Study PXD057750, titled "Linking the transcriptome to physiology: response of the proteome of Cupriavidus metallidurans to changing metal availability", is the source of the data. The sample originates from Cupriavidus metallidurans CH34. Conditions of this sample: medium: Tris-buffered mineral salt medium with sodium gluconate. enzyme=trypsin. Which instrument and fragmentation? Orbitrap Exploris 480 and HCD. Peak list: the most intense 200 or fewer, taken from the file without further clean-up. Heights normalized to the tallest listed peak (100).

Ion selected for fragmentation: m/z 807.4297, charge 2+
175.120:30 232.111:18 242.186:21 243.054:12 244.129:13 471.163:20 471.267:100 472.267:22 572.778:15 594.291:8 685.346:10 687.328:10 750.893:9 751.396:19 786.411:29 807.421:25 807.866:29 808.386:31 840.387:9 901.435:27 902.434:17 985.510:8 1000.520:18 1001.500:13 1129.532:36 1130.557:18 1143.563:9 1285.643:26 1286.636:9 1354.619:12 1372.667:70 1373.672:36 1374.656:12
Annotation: 175.120 is y1 +R, 471.267 is y5, 786.411 is y8 +TVD, 901.435 is y9 +D, 1000.520 is y10 +V, 1129.532 is y11 +E, 1285.643 is y13 +GV, 1372.667 is y14 +S, 750.893 is y15^2 +K, 242.186 is b2 +LK, 244.129 is int(SGV), 472.267 is y5 M+1, 902.434 is y9 M+1, 1286.636 is y13 M+1, 1373.672 is y14 M+1
Proposed sequence: LKSGVEVDTVDGPAAR
Match probability: 0.99
Modifications: none | Molecular formula: C68H116N20O25 | Calculated mass: 1612.8420 Da | Intensity explained: 62% | Bond coverage: 9 of 15 | Source protein: Probable periplasmic serine endoprotease DegP-like (mucD, Q1LKM7) | Residues: 429-444 | Observed mass: 1612.845 Da | Residues whose order the peaks leave open: G4-V5, T9-D11, G12-A15